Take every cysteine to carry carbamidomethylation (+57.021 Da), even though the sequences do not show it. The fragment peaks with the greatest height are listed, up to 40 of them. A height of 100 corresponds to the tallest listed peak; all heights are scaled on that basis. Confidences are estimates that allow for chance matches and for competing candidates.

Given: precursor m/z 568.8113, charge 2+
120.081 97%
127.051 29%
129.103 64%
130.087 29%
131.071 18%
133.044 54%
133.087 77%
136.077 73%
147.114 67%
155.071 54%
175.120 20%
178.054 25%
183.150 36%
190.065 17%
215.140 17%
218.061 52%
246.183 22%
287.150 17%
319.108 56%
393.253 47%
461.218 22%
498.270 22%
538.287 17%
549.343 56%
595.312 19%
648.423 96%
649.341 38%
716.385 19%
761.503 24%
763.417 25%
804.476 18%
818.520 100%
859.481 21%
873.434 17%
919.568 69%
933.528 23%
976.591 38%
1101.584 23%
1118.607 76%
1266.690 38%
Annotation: 147.114 [y1], 246.183 [y2], 393.253 [y3], 549.343 [y5], 761.503 [y7], 818.520 [y8], 919.568 [y9], 976.591 [y10], 218.061 [b2], 319.108 [b3], 129.103 [y1-H2O], 130.087 [y1-NH3], 873.434 [b9-H2O], 133.044 [a1], 190.065 [a2], 120.081 [F immonium]
Suggested sequence: CGTGIVGVFVK
Confidence in the match: 99%
Other contenders: none close
Mods: only the fixed ones
Chemical formula: C51H85N13O14S
Theoretical neutral mass: 1135.6060 Da
Share of listed intensity explained: 50%
Bond coverage: 8 of 10
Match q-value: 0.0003
Species: Homo sapiens
Precursor neutral mass: 1135.608 Da

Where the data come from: Taxonomy: Homo sapiens. The enzyme used for digestion was trypsin. The instrument used was Orbitrap Exploris 480. Note that fragments of known charge are reported as if singly charged.